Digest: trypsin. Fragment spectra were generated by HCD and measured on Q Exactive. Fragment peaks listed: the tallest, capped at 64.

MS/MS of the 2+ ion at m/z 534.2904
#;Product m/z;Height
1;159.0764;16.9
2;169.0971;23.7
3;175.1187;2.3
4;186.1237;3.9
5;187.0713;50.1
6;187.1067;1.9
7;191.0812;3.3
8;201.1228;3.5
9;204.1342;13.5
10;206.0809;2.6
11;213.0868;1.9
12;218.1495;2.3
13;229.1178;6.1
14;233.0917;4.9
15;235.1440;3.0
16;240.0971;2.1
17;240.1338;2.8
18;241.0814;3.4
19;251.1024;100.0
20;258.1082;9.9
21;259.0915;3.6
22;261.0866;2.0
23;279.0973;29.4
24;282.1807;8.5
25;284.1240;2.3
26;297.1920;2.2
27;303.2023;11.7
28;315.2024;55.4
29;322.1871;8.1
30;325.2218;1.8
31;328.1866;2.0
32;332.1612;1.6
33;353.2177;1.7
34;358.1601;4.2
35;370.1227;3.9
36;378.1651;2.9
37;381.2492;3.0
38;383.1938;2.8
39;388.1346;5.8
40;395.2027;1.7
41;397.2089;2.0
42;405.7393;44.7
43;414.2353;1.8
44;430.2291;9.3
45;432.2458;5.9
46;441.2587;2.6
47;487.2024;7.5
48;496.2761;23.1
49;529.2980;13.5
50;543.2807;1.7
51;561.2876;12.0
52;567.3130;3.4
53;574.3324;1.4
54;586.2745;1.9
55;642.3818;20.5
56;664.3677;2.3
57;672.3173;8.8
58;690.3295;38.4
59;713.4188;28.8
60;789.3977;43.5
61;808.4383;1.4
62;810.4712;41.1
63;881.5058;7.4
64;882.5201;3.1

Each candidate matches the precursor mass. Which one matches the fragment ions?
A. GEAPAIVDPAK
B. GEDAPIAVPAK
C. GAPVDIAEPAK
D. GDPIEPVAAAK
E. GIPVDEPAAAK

A - GEAPAIVDPAK.

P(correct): 99%
Marked peaks: 315.2024 [y3], 187.0713 [b2], 405.7393 [y8++], 810.4712 [y8], 713.4188 [y7], 169.0971 [int AP], 496.2761 [int PAIVD], 642.3818 [y6], 159.0764 [a2], 529.2980 [y5], 258.1082 [b3], 430.2291 [y4], 282.1807 [int PAI], 881.5058 [y9], 201.1228 [y2-NH3], 381.2492 [int PAIV], 240.1338 [int APA], 383.1938 [int VDPA], 441.2587 [y9++], 218.1495 [y2], 284.1240 [int DPA], 297.1920 [y3-H2O], 240.0971 [b3-H2O], 328.1866 [int IVD], 213.0868 [int DP], 353.2177 [int APAI]
Probably mixed in: DYVEEEVGK, 2+, precursor 534.25. Ions: 204.1342 [y2], 279.0973 [b2], 303.2023 [y3], 378.1651 [b3], 432.2458 [y4], 561.2876 [y5], 690.3295 [y6], 789.3977 [y7]